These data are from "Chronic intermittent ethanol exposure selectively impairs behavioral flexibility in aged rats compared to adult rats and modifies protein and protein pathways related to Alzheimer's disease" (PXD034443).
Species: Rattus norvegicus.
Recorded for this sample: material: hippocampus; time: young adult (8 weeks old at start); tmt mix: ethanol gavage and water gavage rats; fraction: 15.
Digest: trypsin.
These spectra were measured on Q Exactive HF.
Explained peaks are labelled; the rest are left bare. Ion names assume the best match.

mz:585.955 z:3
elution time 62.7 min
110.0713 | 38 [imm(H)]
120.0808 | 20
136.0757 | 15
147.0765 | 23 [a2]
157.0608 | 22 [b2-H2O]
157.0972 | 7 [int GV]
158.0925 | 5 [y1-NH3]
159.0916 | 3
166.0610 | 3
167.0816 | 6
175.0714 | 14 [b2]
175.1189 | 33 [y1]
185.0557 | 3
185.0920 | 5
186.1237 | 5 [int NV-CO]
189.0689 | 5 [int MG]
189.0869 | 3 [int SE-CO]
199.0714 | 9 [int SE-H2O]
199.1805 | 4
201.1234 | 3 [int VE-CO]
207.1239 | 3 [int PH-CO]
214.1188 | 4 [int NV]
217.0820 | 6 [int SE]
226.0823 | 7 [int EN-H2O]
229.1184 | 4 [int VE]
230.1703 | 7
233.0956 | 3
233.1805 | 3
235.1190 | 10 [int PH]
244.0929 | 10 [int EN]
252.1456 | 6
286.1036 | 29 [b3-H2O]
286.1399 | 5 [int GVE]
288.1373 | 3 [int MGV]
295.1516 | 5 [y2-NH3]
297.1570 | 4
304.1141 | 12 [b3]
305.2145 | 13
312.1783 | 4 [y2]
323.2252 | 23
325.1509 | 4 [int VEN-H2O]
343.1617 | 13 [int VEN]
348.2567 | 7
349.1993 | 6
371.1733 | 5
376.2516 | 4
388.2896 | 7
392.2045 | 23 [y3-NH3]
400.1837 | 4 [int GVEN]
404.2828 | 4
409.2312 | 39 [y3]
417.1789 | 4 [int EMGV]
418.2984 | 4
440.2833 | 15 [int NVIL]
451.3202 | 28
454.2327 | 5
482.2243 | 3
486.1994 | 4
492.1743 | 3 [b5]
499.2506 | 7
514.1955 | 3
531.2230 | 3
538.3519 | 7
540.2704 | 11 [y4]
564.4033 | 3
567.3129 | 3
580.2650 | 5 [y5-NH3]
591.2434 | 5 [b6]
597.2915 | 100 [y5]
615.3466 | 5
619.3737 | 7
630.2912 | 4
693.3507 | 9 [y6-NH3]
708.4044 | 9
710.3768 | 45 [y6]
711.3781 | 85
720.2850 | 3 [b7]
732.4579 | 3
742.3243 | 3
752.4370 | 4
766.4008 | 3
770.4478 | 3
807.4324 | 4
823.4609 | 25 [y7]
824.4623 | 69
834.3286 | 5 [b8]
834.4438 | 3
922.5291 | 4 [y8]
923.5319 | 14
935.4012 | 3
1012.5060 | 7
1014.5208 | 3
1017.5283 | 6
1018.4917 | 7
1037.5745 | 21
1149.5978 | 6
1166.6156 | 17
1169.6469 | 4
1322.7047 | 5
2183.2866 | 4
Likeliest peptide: SSEMGVENVILGMPHR
How sure: 99%
Modifications: none | Molecular formula: C73H122N22O24S2 | Theoretical neutral mass: 1754.8444 Da | Organism: Rattus norvegicus | Measured neutral mass: 1754.843 Da | Residues whose order the peaks leave open: M4-G5